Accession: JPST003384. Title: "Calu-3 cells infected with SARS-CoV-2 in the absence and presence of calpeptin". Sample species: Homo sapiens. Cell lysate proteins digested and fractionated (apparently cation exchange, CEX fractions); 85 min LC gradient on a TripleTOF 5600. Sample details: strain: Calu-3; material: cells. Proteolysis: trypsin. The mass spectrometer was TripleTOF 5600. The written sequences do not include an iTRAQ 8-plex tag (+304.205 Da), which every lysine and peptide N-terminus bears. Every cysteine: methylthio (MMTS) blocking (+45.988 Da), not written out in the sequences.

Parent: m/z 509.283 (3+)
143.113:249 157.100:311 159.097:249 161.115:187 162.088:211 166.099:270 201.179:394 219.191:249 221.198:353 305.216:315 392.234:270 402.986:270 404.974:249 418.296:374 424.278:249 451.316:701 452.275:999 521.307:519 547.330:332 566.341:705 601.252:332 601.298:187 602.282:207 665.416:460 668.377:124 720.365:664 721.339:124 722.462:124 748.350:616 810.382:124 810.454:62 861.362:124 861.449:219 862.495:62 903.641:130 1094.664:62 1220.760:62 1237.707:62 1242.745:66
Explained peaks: 451.316 is y1 +K | 566.341 is y2 +D | 665.416 is y3 +V | 452.275 is b1 +F | 748.350 is b3 +CF | 424.278 is a1 | 720.365 is a3
Best candidate: FCFLVDK, good, 95%
Chemical formula: C57[13C]14H112N14[15N]2O16S2; Monoisotopic mass: 1524.8294 Da; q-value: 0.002; Source protein: BAR/IMD domain-containing adapter protein 2-like 1 (BAIAP2L1, Q9UHR4); Protein positions: 193-199; Protein's organism: Homo sapiens; Observed mass: 1524.827 Da; Order not fixed by the main ion series: C2-F3